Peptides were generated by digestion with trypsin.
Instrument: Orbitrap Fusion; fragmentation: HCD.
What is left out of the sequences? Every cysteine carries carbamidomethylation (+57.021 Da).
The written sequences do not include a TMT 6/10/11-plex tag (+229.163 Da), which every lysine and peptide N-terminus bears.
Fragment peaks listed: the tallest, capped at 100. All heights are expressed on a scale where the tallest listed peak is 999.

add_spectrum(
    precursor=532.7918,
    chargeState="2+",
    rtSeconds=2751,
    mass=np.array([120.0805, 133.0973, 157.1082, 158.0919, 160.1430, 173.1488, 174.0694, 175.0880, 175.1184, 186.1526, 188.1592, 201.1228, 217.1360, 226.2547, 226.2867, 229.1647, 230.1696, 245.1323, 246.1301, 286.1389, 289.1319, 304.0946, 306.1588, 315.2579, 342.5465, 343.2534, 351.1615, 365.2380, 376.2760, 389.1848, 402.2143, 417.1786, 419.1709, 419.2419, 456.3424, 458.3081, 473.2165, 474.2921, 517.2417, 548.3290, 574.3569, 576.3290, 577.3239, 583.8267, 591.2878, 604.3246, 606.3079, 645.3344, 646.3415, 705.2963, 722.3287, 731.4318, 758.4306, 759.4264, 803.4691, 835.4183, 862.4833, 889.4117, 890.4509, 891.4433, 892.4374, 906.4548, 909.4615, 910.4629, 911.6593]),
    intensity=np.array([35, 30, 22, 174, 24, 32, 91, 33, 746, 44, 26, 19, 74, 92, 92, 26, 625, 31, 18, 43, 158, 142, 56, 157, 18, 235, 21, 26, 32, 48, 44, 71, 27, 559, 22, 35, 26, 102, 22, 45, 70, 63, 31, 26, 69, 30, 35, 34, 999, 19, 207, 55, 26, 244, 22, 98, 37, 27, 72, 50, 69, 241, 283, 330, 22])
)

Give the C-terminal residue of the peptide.
Arginine [R].

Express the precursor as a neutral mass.
Result 1063.569 Da; calc: (m/z − 1.00728) × 2.

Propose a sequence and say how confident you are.
1. IMGDLMR - 0.98

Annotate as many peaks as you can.
y1 = 175.1184; y2 = 306.1588; y3 = 419.2419; y5 = 591.2878; y6 = 722.3287; b1 = 343.2534; b2 = 474.2921; b4 = 646.3415; b5 = 759.4264; y1-H2O = 157.1082; y1-NH3 = 158.0919; y2-NH3 = 289.1319; y3-NH3 = 402.2143; y4-NH3 = 517.2417; y6-NH3 = 705.2963; a1 = 315.2579; a5 = 731.4318; internal-LM-CO = 217.1360; internal-LM = 245.1323; internal-GDL = 286.1389; internal-MGD = 304.0946; internal-MGDL = 417.1786; whole tag = 230.1696

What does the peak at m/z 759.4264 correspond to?
The signal at m/z 759.4264 is annotated b5: the first 5 residues (IMGDL), charge 1+.

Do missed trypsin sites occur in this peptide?
Count: 0.